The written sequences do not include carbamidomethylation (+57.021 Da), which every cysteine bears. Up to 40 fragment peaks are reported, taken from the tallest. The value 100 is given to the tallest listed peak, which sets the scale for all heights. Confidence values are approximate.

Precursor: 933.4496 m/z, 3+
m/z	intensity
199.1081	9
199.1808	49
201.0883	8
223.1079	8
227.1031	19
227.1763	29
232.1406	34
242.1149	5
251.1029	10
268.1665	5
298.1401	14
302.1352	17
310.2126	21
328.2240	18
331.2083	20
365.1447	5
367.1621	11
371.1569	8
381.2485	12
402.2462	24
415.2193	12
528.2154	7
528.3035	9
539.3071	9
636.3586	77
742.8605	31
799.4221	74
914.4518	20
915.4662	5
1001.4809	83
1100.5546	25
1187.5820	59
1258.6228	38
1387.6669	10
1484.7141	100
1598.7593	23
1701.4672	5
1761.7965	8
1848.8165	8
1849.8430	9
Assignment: LLTAESTAYSYNPEASVSDYPHAVGR
P(correct): 0.99
Molecular formula: C123H184N32O43
Calculated mass: 2797.3195 Da
Precursor mass error: +2.7 ppm
Explained intensity: 92%
Organism: Drosophila melanogaster
Order taken from the database: A4-E5, S6-Y11, G25-R26
Labelled peaks:
internal PE-CO: 199.11
a2: 199.18
internal AE: 201.09
internal YS-CO: 223.11
internal PE: 227.10
b2: 227.18
y2: 232.14
internal YS: 251.10
internal PEA: 298.14
internal TAE: 302.14
b3-H2O: 310.21
b3: 328.22
y3: 331.21
internal SYN: 365.14
b4-H2O: 381.25
y4: 402.25
internal LTAE: 415.22
b5: 528.30
y5: 539.31
y6: 636.36
y14^2: 742.86
y7: 799.42
y8: 914.45
y9: 1001.48
y10: 1100.55
y11: 1187.58
y12: 1258.62
y13: 1387.67
y14: 1484.71
y15: 1598.76

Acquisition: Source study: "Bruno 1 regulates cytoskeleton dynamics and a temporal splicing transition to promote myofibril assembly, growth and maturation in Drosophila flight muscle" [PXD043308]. The sample was prepared from Drosophila melanogaster. Sample conditions: material: flight muscle. Cleaved with trypsin. Run on Q Exactive HF, fragmented with HCD.